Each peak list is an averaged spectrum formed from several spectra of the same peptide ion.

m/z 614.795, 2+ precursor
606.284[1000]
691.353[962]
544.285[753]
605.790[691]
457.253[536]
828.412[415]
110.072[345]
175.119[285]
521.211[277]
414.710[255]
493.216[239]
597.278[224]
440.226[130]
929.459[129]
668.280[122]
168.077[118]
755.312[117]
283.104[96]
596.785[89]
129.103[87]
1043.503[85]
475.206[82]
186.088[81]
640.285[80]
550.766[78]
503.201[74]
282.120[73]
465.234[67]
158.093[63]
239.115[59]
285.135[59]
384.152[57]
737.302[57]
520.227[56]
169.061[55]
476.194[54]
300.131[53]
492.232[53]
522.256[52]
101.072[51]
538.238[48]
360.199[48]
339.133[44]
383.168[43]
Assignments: 101.072 is a1, 110.072 is imm. H, 158.093 is a2, 168.077 is b2-H2O, 169.061 is b2-NH3, 175.119 is y1, 186.088 is b2, 239.115 is TH internal, 282.120 is b3-H2O, 283.104 is b3-NH3, 285.135 is HF internal, 300.131 is b3, 360.199 is y3, 383.168 is b4-H2O, 384.152 is b4-NH3, 414.710 is y7 2+, 440.226 is y4-NH3, 457.253 is y4, 465.234 is y8 2+, 520.227 is b5-H2O, 521.211 is b5-NH3, 522.256 is y9 2+, 538.238 is b5, 544.285 is y5, 550.766 is y10 2+, 605.790 is prec-H2O 2+, 606.284 is prec-NH3 2+, 668.280 is b6-NH3, 691.353 is y6, 755.312 is b7-NH3, 828.412 is y7, 929.459 is y8, 1043.503 is y9
Matches:
  QGNTHFSPGQR (0.99)
Monoisotopic mass: 1227.5745 Da | Explained intensity: 87% | Backbone bonds with an ion: 9 of 10 | Residues the ladder does not order: G9-Q10

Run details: Sample source (organism): Escherichia coli. Fragmentation by HCD.